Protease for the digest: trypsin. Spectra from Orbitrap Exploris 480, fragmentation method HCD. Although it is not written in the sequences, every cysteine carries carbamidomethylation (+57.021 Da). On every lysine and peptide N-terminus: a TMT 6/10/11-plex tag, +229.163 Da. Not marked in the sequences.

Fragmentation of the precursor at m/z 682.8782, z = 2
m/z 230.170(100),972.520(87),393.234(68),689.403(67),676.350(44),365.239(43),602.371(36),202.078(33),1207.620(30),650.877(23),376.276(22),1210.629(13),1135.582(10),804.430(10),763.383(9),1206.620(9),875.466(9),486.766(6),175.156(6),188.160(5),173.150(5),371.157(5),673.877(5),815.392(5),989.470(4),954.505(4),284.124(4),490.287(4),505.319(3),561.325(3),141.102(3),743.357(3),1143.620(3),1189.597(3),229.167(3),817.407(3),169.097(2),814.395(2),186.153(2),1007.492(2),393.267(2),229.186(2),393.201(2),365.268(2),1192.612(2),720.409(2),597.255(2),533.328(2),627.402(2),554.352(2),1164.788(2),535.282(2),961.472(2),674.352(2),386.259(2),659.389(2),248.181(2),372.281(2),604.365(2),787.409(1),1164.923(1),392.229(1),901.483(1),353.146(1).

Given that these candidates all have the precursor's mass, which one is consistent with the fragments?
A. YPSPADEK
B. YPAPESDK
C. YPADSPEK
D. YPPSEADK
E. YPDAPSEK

Selected: C, YPADSPEK. Match counts for b and y ions: 8 for A, 10 for B, 14 for C, 7 for D and 10 for E.

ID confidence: 99%
Ions assigned: 141.102 is internal PA-CO, 169.097 is internal PA, 230.170 is cleaved tag, 284.124 is internal PAD, 365.239 is a(1), 371.157 is internal PADS, 376.276 is y(1), 393.234 is b(1), 486.766 is y(7)^2+, 490.287 is b(2), 505.319 is y(2), 533.328 is a(3), 561.325 is b(3), 597.255 is internal PADSPE, 602.371 is y(3), 673.877 is parent-H2O^2+, 676.350 is b(4), 689.403 is y(4), 763.383 is b(5), 787.409 is y(5)-NH3, 804.430 is y(5), 875.466 is y(6), 954.505 is y(7)-H2O, 972.520 is y(7), 989.470 is b(7)